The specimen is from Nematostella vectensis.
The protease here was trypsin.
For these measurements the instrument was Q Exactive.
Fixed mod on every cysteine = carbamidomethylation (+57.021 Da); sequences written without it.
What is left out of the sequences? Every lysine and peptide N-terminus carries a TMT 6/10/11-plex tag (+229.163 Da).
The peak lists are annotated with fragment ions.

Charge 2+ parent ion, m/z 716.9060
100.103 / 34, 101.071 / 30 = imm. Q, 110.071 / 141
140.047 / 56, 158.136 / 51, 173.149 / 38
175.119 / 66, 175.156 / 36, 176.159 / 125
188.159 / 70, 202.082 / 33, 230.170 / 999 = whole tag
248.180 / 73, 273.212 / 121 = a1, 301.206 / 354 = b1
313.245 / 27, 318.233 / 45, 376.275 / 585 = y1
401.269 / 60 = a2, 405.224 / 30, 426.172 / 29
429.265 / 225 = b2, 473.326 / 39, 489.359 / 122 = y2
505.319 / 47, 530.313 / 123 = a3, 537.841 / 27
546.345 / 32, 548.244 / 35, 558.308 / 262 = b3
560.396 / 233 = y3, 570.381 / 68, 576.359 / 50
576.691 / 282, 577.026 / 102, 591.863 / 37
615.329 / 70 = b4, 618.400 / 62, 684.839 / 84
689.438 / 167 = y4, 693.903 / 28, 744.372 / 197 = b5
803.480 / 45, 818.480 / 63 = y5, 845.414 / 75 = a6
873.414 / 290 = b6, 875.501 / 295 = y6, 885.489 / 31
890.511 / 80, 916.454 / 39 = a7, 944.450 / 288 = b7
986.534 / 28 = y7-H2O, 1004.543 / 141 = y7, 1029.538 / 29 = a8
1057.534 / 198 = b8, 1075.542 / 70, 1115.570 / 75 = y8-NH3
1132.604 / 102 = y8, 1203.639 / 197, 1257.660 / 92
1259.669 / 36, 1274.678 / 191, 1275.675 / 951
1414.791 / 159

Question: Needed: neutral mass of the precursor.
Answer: The calculation (m/z − 1.00728) × 2 returns 1431.797 Da.

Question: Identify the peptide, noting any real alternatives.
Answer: AQEGEEALK
Assignment confidence: very strong, 99%
Could also be: n/a

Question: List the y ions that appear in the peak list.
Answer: y1, y2, y3, y4, y5, y6, y7 and y8.

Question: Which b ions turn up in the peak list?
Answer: b1, b2, b3, b4, b5, b6, b7 and b8.

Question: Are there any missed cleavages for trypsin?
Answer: The peptide contains none.

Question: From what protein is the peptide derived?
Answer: CLIC N-terminal domain-containing protein (NEMVEDRAFT_v1g242968, A7S5C0), residues 131 to 139.